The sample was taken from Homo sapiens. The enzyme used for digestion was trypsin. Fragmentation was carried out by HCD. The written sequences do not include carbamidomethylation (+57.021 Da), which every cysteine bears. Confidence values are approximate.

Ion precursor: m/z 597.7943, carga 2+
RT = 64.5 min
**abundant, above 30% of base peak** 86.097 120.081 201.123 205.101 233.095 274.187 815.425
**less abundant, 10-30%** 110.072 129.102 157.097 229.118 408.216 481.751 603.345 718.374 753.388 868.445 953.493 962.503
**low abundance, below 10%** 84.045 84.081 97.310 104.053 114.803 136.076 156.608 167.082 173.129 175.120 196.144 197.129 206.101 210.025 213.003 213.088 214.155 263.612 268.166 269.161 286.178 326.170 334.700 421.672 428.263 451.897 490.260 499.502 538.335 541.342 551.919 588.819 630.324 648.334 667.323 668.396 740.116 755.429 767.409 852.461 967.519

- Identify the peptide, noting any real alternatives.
  TMFPN[Deamidated]LTDVR (prob. 99%)

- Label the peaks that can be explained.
  86.097 immonium L/I | 104.053 immonium M | 120.081 immonium F | 175.120 y1 | 201.123 int. N[Deamidated]L-CO | 205.101 a2 | 213.088 int. PN[Deamidated] | 229.118 int. N[Deamidated]L | 233.095 b2 | 274.187 y2 | 326.170 int. PN[Deamidated]L | 408.216 y7^2 | 481.751 y8^2 | 490.260 y4 | 603.345 y5 | 718.374 y6 | 815.425 y7

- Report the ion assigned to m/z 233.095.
  The signal at m/z 233.095 is annotated b2: the first 2 residues (TM), charge 1+.

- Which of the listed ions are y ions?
  y1, y2, y4, y5, y6, y7 and y8.

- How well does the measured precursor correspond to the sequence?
  The calculated m/z equals 597.7948; accordingly, the error equals -0.8 ppm.

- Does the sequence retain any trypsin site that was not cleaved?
  Count: 0.